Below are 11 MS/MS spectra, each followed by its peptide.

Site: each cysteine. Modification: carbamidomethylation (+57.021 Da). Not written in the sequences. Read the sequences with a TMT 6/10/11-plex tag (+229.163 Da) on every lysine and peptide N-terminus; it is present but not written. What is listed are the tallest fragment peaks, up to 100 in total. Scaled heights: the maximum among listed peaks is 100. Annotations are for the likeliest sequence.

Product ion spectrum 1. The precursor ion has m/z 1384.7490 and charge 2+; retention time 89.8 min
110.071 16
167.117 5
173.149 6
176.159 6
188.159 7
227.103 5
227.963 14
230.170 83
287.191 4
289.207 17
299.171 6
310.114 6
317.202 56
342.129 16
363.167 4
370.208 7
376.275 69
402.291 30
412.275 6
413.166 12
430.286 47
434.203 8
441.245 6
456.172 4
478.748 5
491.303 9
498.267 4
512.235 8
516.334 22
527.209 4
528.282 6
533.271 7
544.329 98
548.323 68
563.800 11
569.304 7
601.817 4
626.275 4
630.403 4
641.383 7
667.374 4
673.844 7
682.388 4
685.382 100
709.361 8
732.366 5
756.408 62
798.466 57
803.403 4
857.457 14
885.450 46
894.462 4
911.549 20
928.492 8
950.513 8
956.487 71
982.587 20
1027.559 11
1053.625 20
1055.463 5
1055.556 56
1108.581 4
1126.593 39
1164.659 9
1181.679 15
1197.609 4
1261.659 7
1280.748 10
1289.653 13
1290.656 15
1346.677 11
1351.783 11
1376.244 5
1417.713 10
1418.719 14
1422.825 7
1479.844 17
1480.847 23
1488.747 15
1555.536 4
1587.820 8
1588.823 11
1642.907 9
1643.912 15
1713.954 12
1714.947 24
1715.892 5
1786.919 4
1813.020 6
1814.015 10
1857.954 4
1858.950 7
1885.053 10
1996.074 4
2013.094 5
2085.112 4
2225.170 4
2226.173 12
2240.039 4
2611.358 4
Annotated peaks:
| m/z | ion |
|---|---|
| 685.38 | y4 |
| 544.33 | b3 |
| 230.17 | intact tag |
| 956.49 | b7 |
| 376.28 | y1 |
| 548.32 | y3 |
| 756.41 | b5 |
| 798.47 | y5 |
| 317.20 | b1 |
| 1055.56 | b8 |
| 430.29 | b2 |
| 885.45 | b6 |
| 1126.59 | b9 |
| 402.29 | a2 |
| 1714.95 | y15 iso1 |
| 1480.85 | y13 iso1 |
| 516.33 | a3 |
| 911.55 | y6 |
| 1053.63 | y8 |
| 982.59 | y7 |
| 289.21 | a1 |
| 1479.84 | y13 |
| 342.13 | internal PDE |
| 110.07 | imm. H |
| 1290.66 | b10 iso1 |
| 1643.91 | y14 iso1 |
| 1488.75 | b13 |
| 1181.68 | y9 |
| 857.46 | a6 |
| 1418.72 | b12 iso1 |
| 1289.65 | b10 |
| 1713.95 | y15 |
| 413.17 | internal PDEA |
| 1351.78 | y11 |
| 1346.68 | b11 |
| 1588.82 | b14 iso1 |
| 1027.56 | a8 |
| 1417.71 | b12 |
| 1280.75 | y10 |
| 1814.02 | y16 iso1 |
| 1642.91 | y14 |
| 491.30 | y2 |
| 1164.66 | y9-17 |
| 928.49 | a7 |
| 1587.82 | b14 |
| 512.24 | internal PDEAV |
| 641.38 | b4 |
| 370.21 | internal AAVQ |
| 1261.66 | a10 |
| 1858.95 | b17 iso1 |
| 1422.83 | y12 |
| 299.17 | internal AVQ |
| 310.11 | internal HGD |
| 412.28 | b2-18 |
| 1813.02 | y16 |
| 1715.89 | b15 |
| 1376.24 | precursor-17^2 |
| 2013.09 | y18 |
| 1996.07 | y18-17 |
| 363.17 | internal AYGA |
| 2225.17 | y20 |
| 1108.58 | b9-18 |
| 1857.95 | b17 |
| 1786.92 | b16 |
| 667.37 | y4-18 |
| 456.17 | internal NPDE |
Putative peptide: SINPDEAVAYGAAVQAAILHGDK (99%)
Mods: only the fixed ones | Molecular formula: C117[13C]8H200N30[15N]2O38 | Observed mass: 2767.483 Da

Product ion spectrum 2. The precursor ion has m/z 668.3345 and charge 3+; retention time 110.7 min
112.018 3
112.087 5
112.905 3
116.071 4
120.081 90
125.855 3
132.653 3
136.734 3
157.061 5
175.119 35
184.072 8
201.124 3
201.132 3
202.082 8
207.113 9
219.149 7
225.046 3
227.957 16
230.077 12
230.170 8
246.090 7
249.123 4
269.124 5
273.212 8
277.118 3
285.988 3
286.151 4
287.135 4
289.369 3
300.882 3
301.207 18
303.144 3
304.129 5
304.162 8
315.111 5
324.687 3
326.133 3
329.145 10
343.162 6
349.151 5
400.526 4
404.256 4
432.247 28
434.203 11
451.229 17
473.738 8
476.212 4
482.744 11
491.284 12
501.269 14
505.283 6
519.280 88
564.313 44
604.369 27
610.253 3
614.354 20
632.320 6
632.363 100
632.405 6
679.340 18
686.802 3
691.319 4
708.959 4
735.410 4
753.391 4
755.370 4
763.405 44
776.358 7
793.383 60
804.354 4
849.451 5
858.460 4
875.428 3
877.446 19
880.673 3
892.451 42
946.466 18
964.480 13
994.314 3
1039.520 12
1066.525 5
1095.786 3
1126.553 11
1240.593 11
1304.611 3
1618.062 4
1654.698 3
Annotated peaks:
| m/z | ion |
|---|---|
| 632.36 | b4 |
| 120.08 | imm. F |
| 519.28 | b3 |
| 793.38 | y6 |
| 763.41 | b5 |
| 564.31 | y4 |
| 892.45 | y7 |
| 175.12 | y1 |
| 432.25 | b2 |
| 604.37 | a4 |
| 614.35 | b4-18 |
| 877.45 | b6 |
| 301.21 | b1 |
| 946.47 | b7-18 |
| 679.34 | y5 |
| 451.23 | y3 |
| 501.27 | b3-18 |
| 964.48 | b7 |
| 1039.52 | y8 |
| 491.28 | a3 |
| 230.08 | internal ND |
| 1240.59 | y10 |
| 434.20 | y3-17 |
| 1126.55 | y9 |
| 329.15 | internal VND |
| 230.17 | intact tag |
| 184.07 | internal NS-18 |
| 304.16 | y2 |
| 273.21 | a1 |
| 202.08 | internal NS |
| 776.36 | y6-17 |
| 246.09 | internal MN |
| 343.16 | internal NDI |
| 112.09 | imm. R-17 |
| 349.15 | internal NSF |
| 849.45 | a6 |
| 286.15 | y2-18 |
| 287.14 | y2-17 |
| 735.41 | a5 |
| 476.21 | internal FVND |
| 249.12 | internal FE-28 |
| 404.26 | a2 |
| 875.43 | y7-17 |
| 201.12 | internal SI |
| 277.12 | internal FE |
Putative peptide: AMSIMNSFVNDIFER (99%)
Mods: only the fixed ones | Molecular formula: C85[13C]4H140N21[15N]O26S2 | Observed mass: 2001.982 Da

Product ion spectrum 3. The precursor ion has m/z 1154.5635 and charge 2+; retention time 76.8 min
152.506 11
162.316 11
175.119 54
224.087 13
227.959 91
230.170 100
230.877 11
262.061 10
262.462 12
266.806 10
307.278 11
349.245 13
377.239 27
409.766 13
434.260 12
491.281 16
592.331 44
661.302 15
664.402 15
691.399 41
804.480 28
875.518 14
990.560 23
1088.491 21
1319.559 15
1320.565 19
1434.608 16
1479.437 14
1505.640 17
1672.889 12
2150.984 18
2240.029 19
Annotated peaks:
| m/z | ion |
|---|---|
| 230.17 | intact tag |
| 175.12 | y1 |
| 592.33 | b4 |
| 691.40 | b5 |
| 804.48 | b6 |
| 377.24 | b1 |
| 1088.49 | y9 |
| 1320.57 | y11 iso1 |
| 491.28 | b3 |
| 1319.56 | y11 |
| 661.30 | y5 |
| 875.52 | b7 |
| 349.25 | a1 |
| 434.26 | b2 |
Putative peptide: FGGTVLANACGPCIGQWDR (99%)
Mods: only the fixed ones | Molecular formula: C97[13C]4H155N28[15N]O29S2 | Observed mass: 2307.112 Da

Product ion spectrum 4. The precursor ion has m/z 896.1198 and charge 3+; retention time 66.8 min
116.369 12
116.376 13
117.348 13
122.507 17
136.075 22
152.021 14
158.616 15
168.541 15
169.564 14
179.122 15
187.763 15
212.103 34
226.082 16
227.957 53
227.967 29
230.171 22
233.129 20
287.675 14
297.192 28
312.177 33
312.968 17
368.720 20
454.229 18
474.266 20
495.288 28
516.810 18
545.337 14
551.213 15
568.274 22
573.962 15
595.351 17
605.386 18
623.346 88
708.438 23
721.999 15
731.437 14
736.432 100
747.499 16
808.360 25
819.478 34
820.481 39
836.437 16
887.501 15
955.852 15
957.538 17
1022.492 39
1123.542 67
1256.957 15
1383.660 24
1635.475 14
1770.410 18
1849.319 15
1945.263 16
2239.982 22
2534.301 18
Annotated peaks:
| m/z | ion |
|---|---|
| 736.43 | b4 |
| 623.35 | b3 |
| 1123.54 | y10 |
| 1022.49 | y9 |
| 212.10 | internal PGG |
| 312.18 | b3^2 |
| 495.29 | b2 |
| 808.36 | y7 |
| 1383.66 | y12 |
| 708.44 | a4 |
| 136.08 | imm. Y |
| 568.27 | internal PGGLEN |
| 230.17 | intact tag |
| 368.72 | b4^2 |
| 474.27 | b7^2 |
| 454.23 | internal LENP |
| 595.35 | a3 |
Putative peptide: QHQIPGGLENPYTTLTANDMTR (90%)
Mods: only the fixed ones | Molecular formula: C112[13C]4H185N32[15N]O38S | Observed mass: 2685.338 Da

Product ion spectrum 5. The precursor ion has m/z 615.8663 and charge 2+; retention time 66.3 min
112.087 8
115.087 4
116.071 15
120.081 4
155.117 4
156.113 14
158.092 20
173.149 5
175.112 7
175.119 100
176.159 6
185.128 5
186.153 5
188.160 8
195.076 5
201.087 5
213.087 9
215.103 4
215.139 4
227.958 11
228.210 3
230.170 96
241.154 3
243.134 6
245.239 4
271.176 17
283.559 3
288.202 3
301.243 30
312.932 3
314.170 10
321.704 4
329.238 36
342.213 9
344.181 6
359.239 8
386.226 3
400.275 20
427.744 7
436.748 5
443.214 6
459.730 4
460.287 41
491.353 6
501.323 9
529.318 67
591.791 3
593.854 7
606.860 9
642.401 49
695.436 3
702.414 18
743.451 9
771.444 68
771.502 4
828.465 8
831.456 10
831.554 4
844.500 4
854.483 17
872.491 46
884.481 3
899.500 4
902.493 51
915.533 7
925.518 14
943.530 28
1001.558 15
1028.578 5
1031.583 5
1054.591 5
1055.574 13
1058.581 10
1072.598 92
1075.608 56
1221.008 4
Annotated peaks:
| m/z | ion |
|---|---|
| 175.12 | y1 |
| 230.17 | intact tag |
| 771.44 | b5 |
| 529.32 | b3 |
| 902.49 | y8 |
| 642.40 | b4 |
| 872.49 | b6 |
| 460.29 | y4 |
| 329.24 | b1 |
| 301.24 | a1 |
| 943.53 | b7 |
| 158.09 | y1-17 |
| 400.28 | b2 |
| 702.41 | y6 |
| 271.18 | y2-17 |
| 854.48 | b6-18 |
| 925.52 | b7-18 |
| 314.17 | internal AEL |
| 831.46 | y7 |
| 743.45 | a5 |
| 606.86 | precursor-18^2 |
| 501.32 | a3 |
| 342.21 | y3-17 |
| 112.09 | imm. R-17 |
| 359.24 | y3 |
| 915.53 | a7 |
| 243.13 | internal EL |
| 344.18 | internal LET |
| 443.21 | internal AELE |
| 201.09 | internal AE |
| 185.13 | internal AL |
| 215.14 | internal EL-28 |
| 844.50 | a6 |
| 288.20 | y2 |
| 884.48 | y8-18 |
Putative peptide: VAELETALR (99%)
Mods: only the fixed ones | Molecular formula: C51[13C]4H96N13[15N]O17 | Observed mass: 1229.718 Da

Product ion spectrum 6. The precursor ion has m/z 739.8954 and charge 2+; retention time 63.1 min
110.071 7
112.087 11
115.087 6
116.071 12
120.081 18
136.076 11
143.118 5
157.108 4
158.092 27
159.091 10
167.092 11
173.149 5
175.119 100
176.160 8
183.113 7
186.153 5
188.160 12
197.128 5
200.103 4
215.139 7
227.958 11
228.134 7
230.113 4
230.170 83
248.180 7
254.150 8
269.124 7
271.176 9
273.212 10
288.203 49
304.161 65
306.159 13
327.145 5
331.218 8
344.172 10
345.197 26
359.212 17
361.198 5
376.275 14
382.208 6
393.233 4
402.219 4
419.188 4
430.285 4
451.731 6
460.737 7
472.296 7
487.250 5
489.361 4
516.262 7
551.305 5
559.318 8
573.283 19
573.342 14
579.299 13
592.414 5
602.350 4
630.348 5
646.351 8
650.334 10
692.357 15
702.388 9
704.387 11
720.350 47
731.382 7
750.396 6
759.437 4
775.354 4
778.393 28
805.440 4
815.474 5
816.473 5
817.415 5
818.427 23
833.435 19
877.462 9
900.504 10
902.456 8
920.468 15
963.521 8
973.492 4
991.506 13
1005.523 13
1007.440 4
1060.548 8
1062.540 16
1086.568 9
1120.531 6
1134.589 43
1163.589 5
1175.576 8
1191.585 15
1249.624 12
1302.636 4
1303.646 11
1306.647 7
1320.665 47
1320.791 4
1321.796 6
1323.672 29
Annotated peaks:
| m/z | ion |
|---|---|
| 175.12 | y1 |
| 230.17 | intact tag |
| 288.20 | y2 |
| 720.35 | b5 |
| 1134.59 | y11 |
| 158.09 | y1-17 |
| 345.20 | b1 |
| 833.44 | b6 |
| 573.28 | b4 |
| 120.08 | imm. F |
| 1062.54 | b9 |
| 1191.59 | b10 |
| 920.47 | b7 |
| 692.36 | a5 |
| 991.51 | b8 |
| 112.09 | imm. R-17 |
| 271.18 | y2-17 |
| 902.46 | b7-18 |
| 559.32 | y5 |
| 1060.55 | y10-17 |
| 646.35 | y6 |
| 963.52 | y9 |
| 516.26 | b3 |
| 731.38 | precursor-17^2 |
| 1163.59 | a10 |
| 759.44 | y7 |
| 805.44 | a6 |
| 230.11 | internal SAA |
| 402.22 | b2 |
| 157.11 | y1-18 |
| 973.49 | b8-18 |
Putative peptide: DGNGFISAAELR (99%)
Mods: only the fixed ones | Molecular formula: C61[13C]4H104N17[15N]O21 | Observed mass: 1477.776 Da

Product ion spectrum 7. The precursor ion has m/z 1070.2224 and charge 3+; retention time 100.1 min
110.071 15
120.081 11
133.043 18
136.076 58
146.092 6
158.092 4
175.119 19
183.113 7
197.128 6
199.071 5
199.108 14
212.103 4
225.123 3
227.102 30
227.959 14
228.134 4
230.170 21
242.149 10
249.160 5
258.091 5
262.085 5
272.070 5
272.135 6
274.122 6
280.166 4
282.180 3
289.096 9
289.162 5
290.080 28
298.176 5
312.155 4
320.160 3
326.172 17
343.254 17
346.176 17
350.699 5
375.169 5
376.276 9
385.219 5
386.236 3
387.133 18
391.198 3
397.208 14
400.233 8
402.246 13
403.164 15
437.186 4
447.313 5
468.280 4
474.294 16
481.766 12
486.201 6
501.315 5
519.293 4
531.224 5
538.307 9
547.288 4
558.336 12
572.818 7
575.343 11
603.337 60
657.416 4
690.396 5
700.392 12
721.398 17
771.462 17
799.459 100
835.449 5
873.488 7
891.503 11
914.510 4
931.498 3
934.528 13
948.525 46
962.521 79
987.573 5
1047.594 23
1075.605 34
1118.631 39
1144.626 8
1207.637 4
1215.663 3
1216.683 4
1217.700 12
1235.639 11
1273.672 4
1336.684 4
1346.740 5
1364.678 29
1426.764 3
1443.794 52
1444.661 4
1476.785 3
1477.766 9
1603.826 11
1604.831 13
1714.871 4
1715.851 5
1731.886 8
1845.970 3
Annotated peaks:
| m/z | ion |
|---|---|
| 799.46 | b5 |
| 962.52 | b6 |
| 603.34 | b3 |
| 136.08 | imm. Y |
| 1443.79 | y14 |
| 948.53 | y9 |
| 1118.63 | y11 |
| 1075.61 | b7 |
| 227.10 | internal EP |
| 1364.68 | b9 |
| 290.08 | internal CE |
| 1047.59 | y10 |
| 230.17 | intact tag |
| 175.12 | y1 |
| 387.13 | internal CPE |
| 133.04 | imm. C(cam) |
| 771.46 | a5 |
| 721.40 | y6 |
| 326.17 | internal EPV |
| 343.25 | b1 |
| 474.29 | b2 |
| 403.16 | internal LCE |
| 397.21 | internal PEVA |
| 199.11 | internal EP-28 |
| 1604.83 | precursor^2 |
| 402.25 | y3 |
| 934.53 | a6 |
| 700.39 | b4 |
| 558.34 | y5 |
| 1217.70 | y12 |
| 891.50 | y8 |
| 1235.64 | b8 |
| 1603.83 | y15 |
| 575.34 | a3 |
| 242.15 | internal IQ |
| 289.10 | internal QC |
| 1477.77 | b10 |
| 1731.89 | y16 |
| 486.20 | internal CPEV |
| 197.13 | internal PV |
| 272.14 | y2-17 |
| 274.12 | internal LC |
| 258.09 | internal CP |
| 1346.74 | y13 |
| 531.22 | internal CEIQ |
| 262.09 | internal CE-28 |
| 385.22 | y3-17 |
| 272.07 | internal CE-18 |
| 501.32 | y4 |
| 289.16 | y2 |
| 1336.68 | a9 |
| 1714.87 | y16-17 |
| 1207.64 | a8 |
| 437.19 | internal YLC |
| 158.09 | y1-17 |
| 228.13 | internal LN |
| 320.16 | internal YGV |
| 931.50 | y9-17 |
| 391.20 | internal GGIY |
| 1426.76 | y14-17 |
Putative peptide: LMEPVYLCEIQCPEVAVGGIYGVLNR (99%)
Mods: only the fixed ones | Molecular formula: C140[13C]4H231N34[15N]O41S3 | Observed mass: 3207.645 Da

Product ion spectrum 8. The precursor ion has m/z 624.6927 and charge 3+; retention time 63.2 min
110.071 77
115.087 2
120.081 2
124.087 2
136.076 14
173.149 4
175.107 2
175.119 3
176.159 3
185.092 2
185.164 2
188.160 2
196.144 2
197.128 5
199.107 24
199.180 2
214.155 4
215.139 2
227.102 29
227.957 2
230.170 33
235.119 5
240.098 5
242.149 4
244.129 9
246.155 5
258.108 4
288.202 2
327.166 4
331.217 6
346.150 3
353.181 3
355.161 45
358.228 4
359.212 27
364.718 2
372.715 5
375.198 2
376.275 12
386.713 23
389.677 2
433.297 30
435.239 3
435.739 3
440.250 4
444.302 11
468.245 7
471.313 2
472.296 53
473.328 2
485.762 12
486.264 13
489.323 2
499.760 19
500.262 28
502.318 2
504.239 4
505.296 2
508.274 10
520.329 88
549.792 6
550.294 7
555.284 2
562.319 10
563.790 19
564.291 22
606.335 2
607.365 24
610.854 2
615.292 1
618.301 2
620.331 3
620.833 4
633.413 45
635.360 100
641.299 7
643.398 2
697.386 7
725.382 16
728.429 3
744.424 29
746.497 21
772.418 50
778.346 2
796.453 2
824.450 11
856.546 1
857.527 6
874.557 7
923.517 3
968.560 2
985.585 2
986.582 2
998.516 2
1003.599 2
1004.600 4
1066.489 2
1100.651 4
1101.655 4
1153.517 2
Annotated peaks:
| m/z | ion |
|---|---|
| 635.36 | b3 |
| 520.33 | y3 |
| 110.07 | imm. H |
| 472.30 | b2 |
| 772.42 | b4 |
| 355.16 | internal PEQ |
| 633.41 | y4 |
| 230.17 | intact tag |
| 433.30 | y2 |
| 744.42 | a4 |
| 227.10 | internal PE |
| 359.21 | b1 |
| 199.11 | internal PE-28 |
| 607.37 | a3 |
| 386.71 | b4^2 |
| 564.29 | b7^2 iso1 |
| 746.50 | y5 |
| 499.76 | b6^2 |
| 563.79 | b7^2 |
| 136.08 | imm. Y |
| 376.28 | y1 |
| 444.30 | a2 |
| 874.56 | y6 |
| 468.25 | internal PEQL |
| 857.53 | y6-17 |
| 331.22 | a1 |
| 235.12 | internal HP |
| 240.10 | internal EQ-18 |
| 1101.66 | y8 iso1 |
| 214.16 | internal QL-28 |
| 242.15 | internal QL |
| 258.11 | internal EQ |
| 620.83 | b8^2 iso1 |
| 1100.65 | y8 |
| 620.33 | b8^2 |
| 435.74 | b5^2 iso1 |
| 435.24 | b5^2 |
| 1003.60 | y7 |
| 998.52 | b6 |
| 502.32 | y3-18 |
| 986.58 | y7-18 iso1 |
| 985.59 | y7-18 |
| 856.55 | y6-18 |
Putative peptide: ELYHPEQLISGK (99%)
Mods: only the fixed ones | Molecular formula: C80[13C]8H140N18[15N]2O24 | Observed mass: 1871.056 Da

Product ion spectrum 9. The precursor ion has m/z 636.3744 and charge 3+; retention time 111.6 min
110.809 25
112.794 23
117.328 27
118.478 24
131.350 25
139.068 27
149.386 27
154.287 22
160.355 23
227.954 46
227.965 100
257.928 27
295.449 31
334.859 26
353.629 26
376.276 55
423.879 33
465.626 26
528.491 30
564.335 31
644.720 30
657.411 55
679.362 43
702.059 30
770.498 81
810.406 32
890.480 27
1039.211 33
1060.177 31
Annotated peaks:
| m/z | ion |
|---|---|
| 770.50 | b5 |
| 376.28 | y1 |
| 657.41 | b4 |
| 679.36 | y4 |
| 810.41 | y5 |
| 564.34 | y3 |
Putative peptide: IVSQLLTLMDGMK (99%)
Mods: only the fixed ones | Molecular formula: C79[13C]8H153N17[15N]2O23S2 | Observed mass: 1906.101 Da

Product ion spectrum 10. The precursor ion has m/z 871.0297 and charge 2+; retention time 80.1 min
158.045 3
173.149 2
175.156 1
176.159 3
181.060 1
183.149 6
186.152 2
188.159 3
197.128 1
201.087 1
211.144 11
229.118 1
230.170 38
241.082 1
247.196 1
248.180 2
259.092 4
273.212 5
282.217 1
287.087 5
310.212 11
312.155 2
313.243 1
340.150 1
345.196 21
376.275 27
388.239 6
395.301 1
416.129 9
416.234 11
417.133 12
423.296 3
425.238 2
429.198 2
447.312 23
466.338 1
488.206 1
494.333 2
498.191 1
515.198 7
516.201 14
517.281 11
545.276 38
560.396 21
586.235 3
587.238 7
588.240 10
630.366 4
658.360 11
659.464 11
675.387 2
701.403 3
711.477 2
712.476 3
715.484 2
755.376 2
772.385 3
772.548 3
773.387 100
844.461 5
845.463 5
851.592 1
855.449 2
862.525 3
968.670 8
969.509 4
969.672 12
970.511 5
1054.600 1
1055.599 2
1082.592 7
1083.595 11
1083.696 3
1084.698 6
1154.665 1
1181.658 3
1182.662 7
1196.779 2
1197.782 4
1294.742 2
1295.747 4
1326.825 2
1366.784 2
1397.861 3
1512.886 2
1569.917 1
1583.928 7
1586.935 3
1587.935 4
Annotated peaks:
| m/z | ion |
|---|---|
| 773.39 | b5 |
| 230.17 | intact tag |
| 545.28 | b3 |
| 376.28 | y1 |
| 447.31 | y2 |
| 345.20 | b1 |
| 560.40 | y3 |
| 658.36 | b4 |
| 211.14 | internal PL |
| 416.23 | b2 |
| 659.46 | y4 |
| 517.28 | a3 |
| 310.21 | internal VPL |
| 968.67 | y7 |
| 1082.59 | b8 |
| 388.24 | a2 |
| 183.15 | internal PL-28 |
| 970.51 | b7 iso1 |
| 630.37 | a4 |
| 969.51 | b7 |
| 423.30 | internal PLVL |
| 1083.70 | y8 |
| 1181.66 | b9 |
| 772.55 | y5 |
| 755.38 | b5-18 |
| 494.33 | internal PLVLA |
| 312.16 | internal DVP |
| 1196.78 | y9 |
| 425.24 | internal IDVP |
| 1294.74 | b10 |
| 429.20 | internal AEID |
| 1055.60 | a8 iso1 |
| 229.12 | internal ID |
| 201.09 | internal AE |
| 1054.60 | a8 |
| 197.13 | internal VP |
Putative peptide: DAEIDVPLVLAK (99%)
Mods: only the fixed ones | Molecular formula: C74[13C]8H139N15[15N]2O23 | Observed mass: 1740.045 Da

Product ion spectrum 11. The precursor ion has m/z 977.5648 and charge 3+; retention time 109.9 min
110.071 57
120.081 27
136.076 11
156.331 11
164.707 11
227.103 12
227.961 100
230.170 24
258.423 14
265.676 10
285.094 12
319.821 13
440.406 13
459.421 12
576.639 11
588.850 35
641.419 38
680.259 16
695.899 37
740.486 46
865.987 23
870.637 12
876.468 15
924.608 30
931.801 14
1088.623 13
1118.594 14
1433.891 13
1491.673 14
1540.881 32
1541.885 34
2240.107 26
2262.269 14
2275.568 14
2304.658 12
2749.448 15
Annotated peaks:
| m/z | ion |
|---|---|
| 110.07 | imm. H |
| 740.49 | b5 |
| 641.42 | b4 |
| 695.90 | b11^2 |
| 588.85 | b9^2 |
| 1541.89 | y13 iso1 |
| 1540.88 | y13 |
| 924.61 | b7 |
| 120.08 | imm. F |
| 230.17 | intact tag |
| 876.47 | y7 |
| 1088.62 | y9 |
Putative peptide: AQLVVIAHDVDPLELVLFLPALCR (90%)
Mods: only the fixed ones | Molecular formula: C133[13C]4H225N32[15N]O35S | Observed mass: 2929.673 Da

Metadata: Sample species: Drosophila melanogaster. Sample details: material: embryos; time: 18-24 h after egg laying; extract: anti-HA immunoprecipitation; mixed conditions: BRWD3-HA IP and Oregon-R control IP, 3 replicates each. Proteolysis was carried out with trypsin. Precursors were fragmented using HCD; instrument: Orbitrap Fusion.